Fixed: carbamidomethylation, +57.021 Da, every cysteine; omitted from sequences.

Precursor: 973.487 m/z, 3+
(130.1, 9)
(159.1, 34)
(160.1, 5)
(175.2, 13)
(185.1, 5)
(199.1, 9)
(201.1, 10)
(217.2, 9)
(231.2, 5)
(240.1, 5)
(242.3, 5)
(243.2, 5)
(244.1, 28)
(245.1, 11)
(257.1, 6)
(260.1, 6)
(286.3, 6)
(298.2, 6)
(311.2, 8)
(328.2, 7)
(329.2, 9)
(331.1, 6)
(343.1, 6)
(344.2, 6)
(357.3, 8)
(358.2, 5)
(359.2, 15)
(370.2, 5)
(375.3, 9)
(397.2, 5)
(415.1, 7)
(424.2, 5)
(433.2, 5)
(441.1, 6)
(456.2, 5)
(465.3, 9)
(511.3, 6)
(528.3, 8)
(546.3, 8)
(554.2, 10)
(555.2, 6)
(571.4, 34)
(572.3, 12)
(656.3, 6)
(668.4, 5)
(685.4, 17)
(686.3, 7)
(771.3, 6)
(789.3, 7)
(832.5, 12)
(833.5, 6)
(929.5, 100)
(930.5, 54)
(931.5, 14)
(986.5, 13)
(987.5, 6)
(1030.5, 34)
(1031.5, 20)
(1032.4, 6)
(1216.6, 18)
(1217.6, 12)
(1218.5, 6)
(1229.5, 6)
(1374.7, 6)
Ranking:
- SGVISDTELQQALSN[+0.9840]GTWTPFNPVTVR | less likely, 35%
Fragment ions: y1 at 175.2, y3 at 375.3, y5 at 571.4, y5 2+ at 286.3, y6 at 685.4, y6 2+ at 343.1, y7 at 832.5, y8 at 929.5, y8 2+ at 465.3, y10 at 1216.6, y12 at 1374.7, b3 at 244.1, b8 at 789.3, y2-NH3 at 257.1, y6-NH3 at 668.4, b8-H2O at 771.3, b19-H2O 2+ at 986.5, a4 at 329.2, b10 or y9 at 1030.5, immonium W at 159.1, y5 13C at 572.3, y6 13C at 686.3, y7 13C at 833.5, y8 13C at 930.5, y10 13C at 1217.6

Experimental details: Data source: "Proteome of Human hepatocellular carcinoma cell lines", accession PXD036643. The sample was prepared from Homo sapiens. Experimental condition: run type: fraction series; strain: HCCLM3; material: cultured cells; health: hepatocellular carcinoma; medium: DMEM with 10% fetal bovine serum; extract: whole-cell lysate tryptic peptides, high-pH reversed-phase fractionated; fraction: 6. Cleavage enzyme: trypsin. Instrument: Q Exactive HF (fragmentation by HCD). Fragment masses are of low resolution, good to about 0.5 m/z.